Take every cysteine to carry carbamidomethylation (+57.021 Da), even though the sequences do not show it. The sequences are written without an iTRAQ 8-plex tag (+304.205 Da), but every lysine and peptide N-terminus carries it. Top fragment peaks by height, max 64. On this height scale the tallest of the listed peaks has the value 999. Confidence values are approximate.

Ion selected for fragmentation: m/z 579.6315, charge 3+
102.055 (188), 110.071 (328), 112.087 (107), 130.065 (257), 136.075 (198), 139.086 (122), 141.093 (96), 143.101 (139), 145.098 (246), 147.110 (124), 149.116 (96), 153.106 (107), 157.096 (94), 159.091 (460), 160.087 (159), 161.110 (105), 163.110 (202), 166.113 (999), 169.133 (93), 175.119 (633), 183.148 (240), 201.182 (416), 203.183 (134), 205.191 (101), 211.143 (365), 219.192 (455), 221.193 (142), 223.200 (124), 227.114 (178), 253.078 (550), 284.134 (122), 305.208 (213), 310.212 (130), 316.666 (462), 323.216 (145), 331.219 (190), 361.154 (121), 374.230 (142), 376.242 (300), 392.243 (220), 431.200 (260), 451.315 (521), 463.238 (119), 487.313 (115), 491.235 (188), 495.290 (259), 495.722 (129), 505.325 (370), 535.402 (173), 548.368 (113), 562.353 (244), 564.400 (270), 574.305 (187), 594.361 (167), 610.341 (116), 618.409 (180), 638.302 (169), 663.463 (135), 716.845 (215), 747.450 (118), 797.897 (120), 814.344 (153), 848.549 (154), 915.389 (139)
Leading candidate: SLIEEGGDWDRR
Match probability: 0.99
Modified residues: only the fixed ones
Elemental formula: C67[13C]7H117N22[15N]O25
Calculated mass: 1735.8796 Da
Share of listed intensity explained: 31%
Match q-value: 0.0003
Organism: Penaeus vannamei
Stretches of unproven order: G6-D8, W9-D10
Peaks accounted for: 175.119 = y1+ +R, 331.219 = y2+ +R, 166.113 = y2++, 316.666 = y4++ +WD, 431.200 = y7++ +GGD, 495.722 = y8++ +E, 392.243 = b1+ +S, 505.325 = b2+ +L, 618.409 = b3+ +I, 747.450 = b4+ +E, 487.313 = b2-H2O+, 102.055 = Imm-E, 112.087 = Imm-R-NH3, 159.091 = Imm-W

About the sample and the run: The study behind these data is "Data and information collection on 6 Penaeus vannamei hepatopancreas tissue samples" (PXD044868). Species: Penaeus vannamei. The proteins had been digested by trypsin. The instrument used was Q Exactive HF.